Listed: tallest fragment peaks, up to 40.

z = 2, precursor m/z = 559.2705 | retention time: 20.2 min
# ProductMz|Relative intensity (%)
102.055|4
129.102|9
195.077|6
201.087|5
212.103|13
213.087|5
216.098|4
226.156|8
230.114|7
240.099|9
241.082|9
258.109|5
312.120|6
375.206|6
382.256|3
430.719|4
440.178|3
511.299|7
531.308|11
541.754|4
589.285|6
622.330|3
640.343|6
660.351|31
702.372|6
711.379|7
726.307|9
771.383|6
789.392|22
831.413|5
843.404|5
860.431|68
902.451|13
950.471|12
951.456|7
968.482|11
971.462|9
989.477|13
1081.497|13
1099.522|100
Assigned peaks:
- 375.21: y3 +PKM
- 531.31: y4 +R
- 660.35: y5 +E
- 789.39: y6 +E
- 860.43: y7 +A
- 430.72: y7^2
- 989.48: y8 +E
- 258.11: b2 +QE
- 968.48: b8
- 771.38: y6-H2O
- 843.40: y7-NH3
- 971.46: y8-H2O
- 240.10: b2-H2O
- 241.08: b2-NH3
- 312.12: b3-NH3
- 440.18: b4-H2O
- 726.31: b6-NH3
- 950.47: b8-H2O
- 951.46: b8-NH3
- 230.11: a2
- 201.09: internal EA
- 226.16: internal PK
- 382.26: internal RPK
- 511.30: internal ERPK
- 102.06: immonium E
Best candidate: QEAEERPKM
Confidence: 0.99
Other candidates: n/a
Modified residues: none
Chemical formula: C45H76N14O17S
Mass error: +2.8 ppm
Bond coverage: 7 of 8
Protein: Heat shock protein 105 kDa (HSPH1, Q92598)
Protein positions: 707-715
Organism: Homo sapiens
Residues whose order the peaks leave open: P7-K8
Probable second peptide in the scan: SQAEIYHNR [z=2] - b2 216.10, y4 589.29, y5 702.37, y6 831.41, y7 902.45

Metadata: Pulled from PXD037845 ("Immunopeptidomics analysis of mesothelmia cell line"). Sample source (organism): Homo sapiens. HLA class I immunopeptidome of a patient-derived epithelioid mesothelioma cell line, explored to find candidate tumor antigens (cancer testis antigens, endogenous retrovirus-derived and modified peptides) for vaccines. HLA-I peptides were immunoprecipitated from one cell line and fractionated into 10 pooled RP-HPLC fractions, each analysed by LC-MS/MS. The peptides were not produced by a protease digestion step. Acquisition instrument: Orbitrap Fusion.